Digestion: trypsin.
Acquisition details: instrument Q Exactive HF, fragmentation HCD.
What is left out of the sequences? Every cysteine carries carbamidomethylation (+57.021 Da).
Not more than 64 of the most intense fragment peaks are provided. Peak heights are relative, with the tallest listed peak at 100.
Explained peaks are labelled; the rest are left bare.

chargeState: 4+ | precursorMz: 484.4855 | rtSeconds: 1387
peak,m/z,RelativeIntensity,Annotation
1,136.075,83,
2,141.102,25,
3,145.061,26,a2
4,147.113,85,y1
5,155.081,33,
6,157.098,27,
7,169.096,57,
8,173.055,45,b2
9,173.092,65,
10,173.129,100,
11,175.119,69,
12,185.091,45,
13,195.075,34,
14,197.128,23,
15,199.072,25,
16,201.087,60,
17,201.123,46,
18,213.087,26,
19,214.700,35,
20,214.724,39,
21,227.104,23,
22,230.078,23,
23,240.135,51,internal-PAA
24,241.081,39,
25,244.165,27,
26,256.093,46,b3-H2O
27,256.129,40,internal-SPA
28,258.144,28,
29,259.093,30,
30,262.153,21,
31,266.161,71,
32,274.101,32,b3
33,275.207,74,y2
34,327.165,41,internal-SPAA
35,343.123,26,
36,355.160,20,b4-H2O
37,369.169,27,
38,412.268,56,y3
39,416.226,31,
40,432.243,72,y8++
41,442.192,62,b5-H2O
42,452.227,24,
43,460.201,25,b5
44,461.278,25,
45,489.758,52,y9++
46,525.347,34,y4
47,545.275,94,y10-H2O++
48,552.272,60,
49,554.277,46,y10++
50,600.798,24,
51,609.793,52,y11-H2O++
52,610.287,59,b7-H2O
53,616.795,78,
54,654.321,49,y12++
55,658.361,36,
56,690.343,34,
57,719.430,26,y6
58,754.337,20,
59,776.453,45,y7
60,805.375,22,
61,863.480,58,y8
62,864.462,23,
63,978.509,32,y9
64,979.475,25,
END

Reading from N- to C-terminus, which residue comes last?
Lysine (K)

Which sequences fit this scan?
GDTVSPAAEEDSGGHIHKK
P(correct): 99%
Also possible: none in contention

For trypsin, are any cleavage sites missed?
The peptide has 1, after K18.

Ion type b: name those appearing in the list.
b2, b3 and b5.